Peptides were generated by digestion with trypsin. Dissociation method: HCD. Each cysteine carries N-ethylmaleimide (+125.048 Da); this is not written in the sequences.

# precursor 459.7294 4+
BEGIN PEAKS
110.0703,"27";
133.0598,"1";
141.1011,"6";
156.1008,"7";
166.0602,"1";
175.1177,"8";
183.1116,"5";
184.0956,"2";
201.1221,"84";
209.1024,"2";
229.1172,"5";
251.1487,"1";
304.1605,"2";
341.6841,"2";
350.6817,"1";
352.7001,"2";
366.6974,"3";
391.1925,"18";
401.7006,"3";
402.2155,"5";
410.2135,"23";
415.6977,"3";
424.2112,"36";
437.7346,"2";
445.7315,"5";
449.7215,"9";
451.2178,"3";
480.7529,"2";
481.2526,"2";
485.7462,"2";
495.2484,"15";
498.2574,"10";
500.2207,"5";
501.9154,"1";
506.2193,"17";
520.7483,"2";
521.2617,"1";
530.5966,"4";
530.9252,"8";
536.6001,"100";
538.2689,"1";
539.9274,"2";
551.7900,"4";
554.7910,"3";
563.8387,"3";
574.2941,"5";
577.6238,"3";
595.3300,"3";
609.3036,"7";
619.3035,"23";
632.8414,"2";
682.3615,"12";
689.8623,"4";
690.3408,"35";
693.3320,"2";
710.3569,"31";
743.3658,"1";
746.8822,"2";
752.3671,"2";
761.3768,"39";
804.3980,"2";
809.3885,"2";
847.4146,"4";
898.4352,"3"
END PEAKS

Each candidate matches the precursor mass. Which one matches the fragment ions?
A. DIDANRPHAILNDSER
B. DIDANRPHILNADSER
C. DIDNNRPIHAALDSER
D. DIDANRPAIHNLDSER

C
Number of matched b and y ions: 10 for A, 10 for B, 20 for C and 12 for D.

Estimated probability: 99%
Fragment assignments:
y1: 175.12
y2: 304.16
y3: 391.19
y4: 506.22
y5: 619.30
y6: 690.34
y7: 761.38
y8: 898.44
y8++: 449.72
y10++: 554.79
y11++: 632.84
y12++: 689.86
y13++: 746.88
y13+++: 498.26
y14++: 804.40
y14+++: 536.60
y15+++: 574.29
b2: 229.12
b9++: 538.27
b11++: 609.30
y7-H2O: 743.37
a2: 201.12
internal HA: 209.10
internal IH: 251.15
internal DNNR: 500.22
imm(H): 110.07